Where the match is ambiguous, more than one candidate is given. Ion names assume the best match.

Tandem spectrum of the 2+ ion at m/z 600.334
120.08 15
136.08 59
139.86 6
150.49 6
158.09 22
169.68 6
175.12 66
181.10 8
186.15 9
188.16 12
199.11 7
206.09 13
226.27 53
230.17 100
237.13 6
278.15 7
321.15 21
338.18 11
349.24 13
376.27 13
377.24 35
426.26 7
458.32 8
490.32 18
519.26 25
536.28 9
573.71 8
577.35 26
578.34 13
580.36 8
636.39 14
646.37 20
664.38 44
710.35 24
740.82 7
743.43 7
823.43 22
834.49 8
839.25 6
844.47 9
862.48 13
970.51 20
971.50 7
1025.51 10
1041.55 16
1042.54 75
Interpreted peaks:
y1: 175.12
y2: 338.18
y4: 536.28
y6: 710.35
y7: 823.43
b1: 377.24
b2: 490.32
b3: 577.35
b4: 664.38
b6: 862.48
y1-NH3: 158.09
y2-NH3: 321.15
y4-NH3: 519.26
b4-H2O: 646.37
b5-H2O: 743.43
b6-H2O: 844.47
a1: 349.24
a4: 636.39
a6: 834.49
internal PT-H2O: 181.10
internal PT: 199.11
F immonium: 120.08
Y immonium: 136.08
cleaved tag: 230.17
Sequence: [TMT6plex]-FLSSPTYR
Assignment confidence: 99%
Mods: a TMT 6/10/11-plex tag on the N-terminus; Molecular formula: C53[13C]4H87N12[15N]O15; Explained intensity: 65%; Backbone bonds with an ion: 6 of 7; Organism: Homo sapiens; Measured neutral mass: 1198.653 Da

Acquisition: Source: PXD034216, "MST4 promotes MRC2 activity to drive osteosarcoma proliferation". Organism: Homo sapiens. Conditions of this sample: strain: SaOS-2; material: osteosarcoma cells; tmt mix: MST4 overexpression and empty vector control, three replicates each. Peptides were produced with trypsin as the protease. Spectra were acquired by HCD fragmentation; the instrument was Orbitrap Fusion.